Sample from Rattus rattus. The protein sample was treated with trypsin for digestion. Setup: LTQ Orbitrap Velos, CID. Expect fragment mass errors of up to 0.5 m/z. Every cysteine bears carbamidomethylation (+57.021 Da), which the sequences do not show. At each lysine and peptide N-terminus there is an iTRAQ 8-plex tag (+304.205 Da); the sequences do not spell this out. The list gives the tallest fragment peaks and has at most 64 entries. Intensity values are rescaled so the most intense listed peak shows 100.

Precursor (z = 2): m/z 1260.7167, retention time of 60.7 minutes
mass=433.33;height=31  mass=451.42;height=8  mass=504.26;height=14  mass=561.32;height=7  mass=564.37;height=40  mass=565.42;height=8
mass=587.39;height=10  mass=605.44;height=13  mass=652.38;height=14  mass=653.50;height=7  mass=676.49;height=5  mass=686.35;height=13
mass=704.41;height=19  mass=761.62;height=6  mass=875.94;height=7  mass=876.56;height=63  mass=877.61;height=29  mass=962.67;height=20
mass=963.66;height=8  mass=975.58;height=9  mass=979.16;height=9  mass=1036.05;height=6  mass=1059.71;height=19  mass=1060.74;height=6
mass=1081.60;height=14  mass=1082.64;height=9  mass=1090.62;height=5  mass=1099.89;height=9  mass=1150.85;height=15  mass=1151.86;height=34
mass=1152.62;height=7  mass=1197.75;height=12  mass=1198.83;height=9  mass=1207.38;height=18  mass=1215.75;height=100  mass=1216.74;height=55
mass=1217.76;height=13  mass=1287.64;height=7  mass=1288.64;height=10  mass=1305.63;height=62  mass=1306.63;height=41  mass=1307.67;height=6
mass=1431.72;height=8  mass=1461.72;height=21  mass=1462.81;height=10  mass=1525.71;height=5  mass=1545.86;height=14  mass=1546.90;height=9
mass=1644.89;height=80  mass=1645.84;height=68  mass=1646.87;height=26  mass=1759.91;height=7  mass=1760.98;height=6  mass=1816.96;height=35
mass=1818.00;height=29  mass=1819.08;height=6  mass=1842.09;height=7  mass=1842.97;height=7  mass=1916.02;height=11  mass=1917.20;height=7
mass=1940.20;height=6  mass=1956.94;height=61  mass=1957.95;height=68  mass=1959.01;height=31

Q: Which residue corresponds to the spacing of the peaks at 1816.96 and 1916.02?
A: Gap of 99.06 observed, consistent with residue mass 99.07 for valine (V).

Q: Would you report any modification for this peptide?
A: No, there is none to report.

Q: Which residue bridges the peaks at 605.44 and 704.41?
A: The step is 98.97; valine (V) has residue mass 99.07 and matches it.

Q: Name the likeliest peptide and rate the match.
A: QATVGDVNTDRPGLLDLK (99%)

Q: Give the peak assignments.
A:
ion	m/z
y1	451.42
y2	564.37
y6	962.67
y7	1059.71
y8	1215.75
y10	1431.72
y11	1545.86
y12	1644.89
y13	1759.91
y14	1816.96
y15	1916.02
b1	433.33
b2	504.26
b3	605.44
b4	704.41
b6	876.56
b7	975.58
b10	1305.63
b11	1461.72
b15	1842.09
b16	1956.94
b16^2	979.16
y8-H2O	1197.75
b3-H2O	587.39
b4-H2O	686.35
b10-H2O	1287.64
b10-NH3	1288.64
a4	676.49
y2 isotope	565.42
b6 isotope	877.61
y6 isotope	963.66
y7 isotope	1060.74
y8-H2O isotope	1198.83
y8 isotope	1216.74
b10 isotope	1306.63
b11 isotope	1462.81
y11 isotope	1546.90
y12 isotope	1645.84
y13 isotope	1760.98
y14 isotope	1818.00
b15 isotope	1842.97
y15 isotope	1917.20
b16 isotope	1957.95

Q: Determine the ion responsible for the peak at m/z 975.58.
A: The peak at m/z 975.58 is assigned to b7, which represents the first 7 residues (QATVGDV), charge 1+.